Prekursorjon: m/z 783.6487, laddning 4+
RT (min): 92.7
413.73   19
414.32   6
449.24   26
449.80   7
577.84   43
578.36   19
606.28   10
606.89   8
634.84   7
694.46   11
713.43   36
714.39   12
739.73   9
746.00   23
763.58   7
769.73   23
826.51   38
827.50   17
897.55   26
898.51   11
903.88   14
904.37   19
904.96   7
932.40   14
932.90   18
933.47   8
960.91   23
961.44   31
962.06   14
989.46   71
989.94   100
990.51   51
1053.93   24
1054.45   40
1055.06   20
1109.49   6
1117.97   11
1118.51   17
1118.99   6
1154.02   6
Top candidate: (+304.21)-GFGFIAQEGGGPDVFVHYSAINANGFR
Match probability: 90%
Could also be: nothing close
PTMs: a TMTpro tag on the N-terminus
Elemental formula: C138[13C]7H208N36[15N]2O40
Theoretical neutral mass: 3130.5586 Da
Bonds covered: 8 of 26
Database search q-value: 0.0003
Protein match: Cold shock protein CspD (KY5_4638c, A0A291QDS1)
Protein positions: 14-40
Taxon: Streptomyces formicae
Residues the ladder does not order: G1-F4, P12-R27
Explained peaks:
904.37,y16 2+
961.44,y18 2+
989.94,y19 2+
1054.45,y20 2+
1118.51,y21 2+
746.00,y21 3+
1154.02,y22 2+
713.43,b4
826.51,b5
897.55,b6
577.84,b8 2+
634.84,b10 2+
769.73,b13 2+ or y22 3+
932.40,y17 2+ or y9-NH3
714.39,b4 isotope
827.50,b5 isotope
898.51,b6 isotope

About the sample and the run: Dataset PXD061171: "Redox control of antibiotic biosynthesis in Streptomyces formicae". This sample is of Streptomyces formicae origin. Digestion enzyme: trypsin. The instrument in this experiment was Orbitrap Eclipse; ions were fragmented by CID. Fragment tolerance: 0.5 m/z.